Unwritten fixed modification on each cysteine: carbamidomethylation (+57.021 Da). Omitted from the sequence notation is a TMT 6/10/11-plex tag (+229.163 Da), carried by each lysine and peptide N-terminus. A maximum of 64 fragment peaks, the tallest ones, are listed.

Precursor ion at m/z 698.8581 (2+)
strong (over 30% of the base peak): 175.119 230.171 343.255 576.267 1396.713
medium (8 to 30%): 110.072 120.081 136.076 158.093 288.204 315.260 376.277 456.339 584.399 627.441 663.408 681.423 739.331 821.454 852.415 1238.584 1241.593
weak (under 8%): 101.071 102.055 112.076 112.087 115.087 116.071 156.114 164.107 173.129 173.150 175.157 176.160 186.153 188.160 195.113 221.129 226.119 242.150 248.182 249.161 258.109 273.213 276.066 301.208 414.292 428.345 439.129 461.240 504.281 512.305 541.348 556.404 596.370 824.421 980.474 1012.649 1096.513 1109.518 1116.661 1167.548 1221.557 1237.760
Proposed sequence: ACDYIQELR
Estimated confidence: 99%
Modified residues: only the fixed ones | Calculated mass: 1395.7019 Da | Error: -0.2 ppm | Share of listed intensity explained: 54% | Bonds covered: 8 of 8 | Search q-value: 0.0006 | Source protein: Upstream stimulatory factor 1 (USF1, P22415) | Species: Homo sapiens | Order not shown by the fragments: none
Peak identities: 175.119 = y1 +R, 288.204 = y2 +L, 821.454 = y6, 1096.513 = y8 +CD, 301.208 = b1 +A, 461.240 = b2 +C, 576.267 = b3 +D, 739.331 = b4 +Y, 852.415 = b5 +I, 980.474 = b6 +Q, 1109.518 = b7 +E, 158.093 = y1-NH3, 273.213 = a1, 824.421 = a5, 1396.713 = precursor, 439.129 = int. CDY, 101.071 = Q immonium, 102.055 = E immonium, 112.087 = R-NH3 immonium, 136.076 = Y immonium, 230.171 = tag ion

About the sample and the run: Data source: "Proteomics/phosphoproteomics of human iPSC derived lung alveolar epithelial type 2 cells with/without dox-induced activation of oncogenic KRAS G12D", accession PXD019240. The sample was obtained from Homo sapiens. Experimental condition: strain: iPSC line with NKX2-1 GFP and SFTPC tdTomato reporters; material: iPSC-derived alveolar epithelial type 2 cells; genotype: doxycycline-inducible KRAS G12D in AAVS1; extract: whole proteome; tmt mix: doxycycline vs vehicle. Protein digestion was performed with trypsin. Which instrument? Q Exactive HF-X. Peaks come from MaxQuant's processed lists, in which most multiply charged fragments are given as 1+.